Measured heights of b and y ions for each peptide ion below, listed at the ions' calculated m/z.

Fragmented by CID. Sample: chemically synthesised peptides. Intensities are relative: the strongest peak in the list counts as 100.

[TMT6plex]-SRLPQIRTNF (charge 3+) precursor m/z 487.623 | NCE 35
#1 166.09|18 <y1>
#2 237.16|64 <b2(2+)>
#3 280.13|18 <y2>
#4 293.70|18 <b3(2+)>
#5 406.25|64 <b5(2+)>
#6 438.24|45 <y7(2+)>
#7 462.80|55 <b6(2+)>
#8 473.30|100 <b2>
#9 537.28|18 <y4>
#10 540.85|27 <b7(2+)>
#11 591.37|9 <b8(2+)>
#12 648.39|18 <b9(2+)>
#13 650.36|45 <y5>
#14 778.42|18 <y6>
#15 875.47|36 <y7>

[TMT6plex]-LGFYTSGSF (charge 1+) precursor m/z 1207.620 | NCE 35
#1 343.25|5 <b1>
#2 400.28|16 <b2>
#3 498.22|1 <y5>
#4 547.34|54 <b3>
#5 661.28|1 <y6>
#6 710.41|76 <b4>
#7 811.46|66 <b5>
#8 865.37|2 <y8>
#9 898.49|53 <b6>
#10 955.51|53 <b7>
#11 1042.54|100 <b8>

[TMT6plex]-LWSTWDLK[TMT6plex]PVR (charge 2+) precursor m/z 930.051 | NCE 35
#1 343.25|13 <b1>
#2 371.24|6 <y3>
#3 421.29|3 <y5(2+)>
#4 529.33|10 <b2>
#5 571.85|1 <y7(2+)>
#6 616.37|7 <b3>
#7 665.89|1 <y9(2+)>
#8 717.41|7 <b4>
#9 728.50|6 <y4>
#10 744.93|14 <b8(2+)>
#11 758.93|3 <y10(2+)>
#12 841.58|100 <y5>
#13 842.99|52 <b10(2+)>
#14 903.49|5 <b5>
#15 956.61|7 <y6>
#16 1018.52|75 <b6>
#17 1131.60|4 <b7>
#18 1142.69|7 <y7>
#19 1243.74|7 <y8>
#20 1330.77|12 <y9>
#21 1488.86|7 <b8>
#22 1516.85|15 <y10>
#23 1684.98|4 <b10>

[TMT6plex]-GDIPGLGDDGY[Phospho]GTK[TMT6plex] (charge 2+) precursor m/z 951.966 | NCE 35
#1 287.19|4 <b1>
#2 376.28|12 <y1>
#3 402.22|97 <b2>
#4 477.32|2 <y2>
#5 515.30|55 <b3>
#6 534.34|6 <y3>
#7 612.36|2 <b4>
#8 669.38|8 <b5>
#9 694.82|7 <y11(2+)>
#10 751.36|2 <y12(2+)>
#11 777.37|3 <y4>
#12 782.46|20 <b6>
#13 808.87|1 <y13(2+)>
#14 834.40|100 <y5>
#15 839.48|9 <b7>
#16 954.51|4 <b8>
#17 1064.45|5 <y7>
#18 1069.54|86 <b9>
#19 1121.47|17 <y8>
#20 1126.56|2 <b10>
#21 1234.56|5 <y9>
#22 1291.58|24 <y10>
#23 1369.59|3 <b11>
#24 1388.63|64 <y11>
#25 1426.61|1 <b12>
#26 1501.71|19 <y12>
#27 1527.66|3 <b13>
#28 1616.74|1 <y13>